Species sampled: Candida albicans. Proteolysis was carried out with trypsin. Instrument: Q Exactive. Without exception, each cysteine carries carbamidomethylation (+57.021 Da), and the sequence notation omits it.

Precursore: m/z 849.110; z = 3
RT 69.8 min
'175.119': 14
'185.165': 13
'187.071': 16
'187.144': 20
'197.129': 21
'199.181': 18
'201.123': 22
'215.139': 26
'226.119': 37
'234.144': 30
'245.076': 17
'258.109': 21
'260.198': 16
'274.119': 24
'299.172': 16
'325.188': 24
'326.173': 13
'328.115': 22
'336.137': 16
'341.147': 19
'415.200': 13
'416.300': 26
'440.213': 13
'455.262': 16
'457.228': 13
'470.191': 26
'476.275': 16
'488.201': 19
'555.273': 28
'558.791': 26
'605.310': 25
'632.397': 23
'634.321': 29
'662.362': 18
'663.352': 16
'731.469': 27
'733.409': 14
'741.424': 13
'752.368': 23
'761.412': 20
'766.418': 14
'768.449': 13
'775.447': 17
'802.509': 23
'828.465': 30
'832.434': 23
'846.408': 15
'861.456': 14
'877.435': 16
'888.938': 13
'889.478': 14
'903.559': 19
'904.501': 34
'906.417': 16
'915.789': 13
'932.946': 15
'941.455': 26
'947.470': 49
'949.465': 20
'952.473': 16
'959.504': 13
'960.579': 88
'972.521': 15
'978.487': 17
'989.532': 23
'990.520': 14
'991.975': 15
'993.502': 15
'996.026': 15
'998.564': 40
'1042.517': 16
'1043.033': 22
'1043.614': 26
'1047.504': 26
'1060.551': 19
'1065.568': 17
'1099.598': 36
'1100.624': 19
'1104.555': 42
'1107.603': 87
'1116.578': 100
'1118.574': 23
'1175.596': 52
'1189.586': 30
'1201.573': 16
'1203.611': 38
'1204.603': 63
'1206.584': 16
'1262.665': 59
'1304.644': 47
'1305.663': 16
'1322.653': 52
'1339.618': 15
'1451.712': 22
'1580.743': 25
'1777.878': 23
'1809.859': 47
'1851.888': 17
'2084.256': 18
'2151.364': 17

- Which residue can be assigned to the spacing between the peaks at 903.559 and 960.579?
  The two peaks differ by 57.020; this matches glycine (G), residue mass 57.021.

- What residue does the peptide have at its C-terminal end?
  K, lysine.

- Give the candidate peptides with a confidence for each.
  MKDYTITVLGCGVM(ox)GTAVTSAILK, probability 99%

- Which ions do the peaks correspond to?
  260.198 -> y2, 187.144 -> y3++, 632.397 -> y6, 731.469 -> y7, 802.509 -> y8, 903.559 -> y9, 960.579 -> y10, 1107.603 -> y11, 752.368 -> b6, 952.473 -> b8, 1065.568 -> b9, 1339.618 -> b12, 1043.614 -> y11-CH4SO, 996.026 -> y20-NH3++, 1042.517 -> b20-H2O++
Likely interfering peptide: LTDPQVINSTGLTSPDEIMDKLR/3 at m/z 848.44, with 175.119 -> y1, 215.139 -> b2, 416.300 -> y3, 775.447 -> y6, 904.501 -> y7, 1116.578 -> y9, 1203.611 -> y10